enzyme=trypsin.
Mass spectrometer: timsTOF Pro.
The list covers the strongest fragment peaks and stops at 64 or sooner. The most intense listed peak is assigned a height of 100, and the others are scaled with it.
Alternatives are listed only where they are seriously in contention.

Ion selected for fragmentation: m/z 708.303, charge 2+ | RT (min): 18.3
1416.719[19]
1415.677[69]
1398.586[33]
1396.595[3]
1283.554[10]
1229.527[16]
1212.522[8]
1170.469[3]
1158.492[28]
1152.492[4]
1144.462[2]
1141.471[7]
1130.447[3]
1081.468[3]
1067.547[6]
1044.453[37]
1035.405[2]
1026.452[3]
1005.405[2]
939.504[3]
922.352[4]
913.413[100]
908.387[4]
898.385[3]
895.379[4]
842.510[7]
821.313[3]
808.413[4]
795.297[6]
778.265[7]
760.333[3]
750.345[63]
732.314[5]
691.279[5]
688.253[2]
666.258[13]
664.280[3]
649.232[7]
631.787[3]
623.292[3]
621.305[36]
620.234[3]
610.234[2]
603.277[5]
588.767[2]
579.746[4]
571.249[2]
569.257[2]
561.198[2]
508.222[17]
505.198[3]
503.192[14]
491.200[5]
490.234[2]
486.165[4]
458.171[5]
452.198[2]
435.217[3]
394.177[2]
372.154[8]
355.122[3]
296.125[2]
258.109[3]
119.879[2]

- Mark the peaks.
    394.177 y3 +C[Carbamidomethyl]SK
  508.222 y4 +N
  621.305 y5 +L
  750.345 y6 +E
  913.413 y7 +Y
  1044.453 y8 +M
  1158.492 y9 +N
  579.746 y9++
  1229.527 y10 +A
  258.109 b3 +DAA
  372.154 b4 +N
  503.192 b5 +M
  666.258 b6 +Y
  795.297 b7 +E
  908.387 b8 +L
  491.200 y4-NH3
  1026.452 y8-H2O
  1141.471 y9-NH3
  1212.522 y10-NH3
  1283.554 y11-NH3
  355.122 b4-NH3
  486.165 b5-NH3
  649.232 b6-NH3
  778.265 b7-NH3
  1005.405 b9-NH3

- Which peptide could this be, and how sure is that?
  1) DAANMYELNC[Carbamidomethyl]SK [0.99]

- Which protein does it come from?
  Hcp beta-lactamase protein (AM587_10014595, W2MII0), residues 56 to 67.

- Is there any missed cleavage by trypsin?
  It has none.

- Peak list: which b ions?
  b3, b4, b5, b6, b7 and b8.

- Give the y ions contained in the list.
  y3, y4, y5, y6, y7, y8, y9 and y10.